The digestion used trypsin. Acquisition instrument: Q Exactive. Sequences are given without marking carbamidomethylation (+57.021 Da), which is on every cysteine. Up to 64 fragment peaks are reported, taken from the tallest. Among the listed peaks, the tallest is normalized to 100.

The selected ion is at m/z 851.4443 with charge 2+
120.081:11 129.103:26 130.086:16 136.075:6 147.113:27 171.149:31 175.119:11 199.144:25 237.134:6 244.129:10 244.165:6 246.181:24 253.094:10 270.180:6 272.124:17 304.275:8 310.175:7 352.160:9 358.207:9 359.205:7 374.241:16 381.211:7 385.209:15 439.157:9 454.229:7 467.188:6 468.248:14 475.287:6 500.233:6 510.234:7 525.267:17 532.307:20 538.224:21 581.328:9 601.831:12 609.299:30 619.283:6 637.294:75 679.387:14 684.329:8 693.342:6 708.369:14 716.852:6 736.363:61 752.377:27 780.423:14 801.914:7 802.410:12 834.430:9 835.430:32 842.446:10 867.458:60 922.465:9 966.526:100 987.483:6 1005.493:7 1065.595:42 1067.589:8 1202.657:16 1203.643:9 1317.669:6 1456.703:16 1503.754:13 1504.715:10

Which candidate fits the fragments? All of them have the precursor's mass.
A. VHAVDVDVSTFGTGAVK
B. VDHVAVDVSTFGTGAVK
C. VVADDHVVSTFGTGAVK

Select C (VVADDHVVSTFGTGAVK).

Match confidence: high, 99%
Peak identities: 120.081 imm F; 129.103 y1-H2O; 130.086 y1-NH3; 147.113 y1; 171.149 a2; 199.144 b2; 237.134 HV internal; 246.181 y2; 253.094 DH internal; 270.180 b3; 352.160 DHV internal; 374.241 y4; 385.209 b4; 439.157 ADDH internal; 467.188 DDHV internal; 475.287 y5; 500.233 b5; 532.307 y6; 601.831 y12++; 609.299 a6; 619.283 b6-H2O; 637.294 b6; 684.329 b14-H2O++; 693.342 b14++; 708.369 a7; 716.852 y14++; 736.363 b7; 752.377 y15++; 780.423 y8; 801.914 y16++; 802.410 y16++ 13C; 835.430 b8; 842.446 p-H2O++; 867.458 y9; 922.465 b9; 966.526 y10; 1005.493 b10-H2O; 1065.595 y11; 1202.657 y12; 1317.669 y13; 1456.703 b15; 1503.754 y15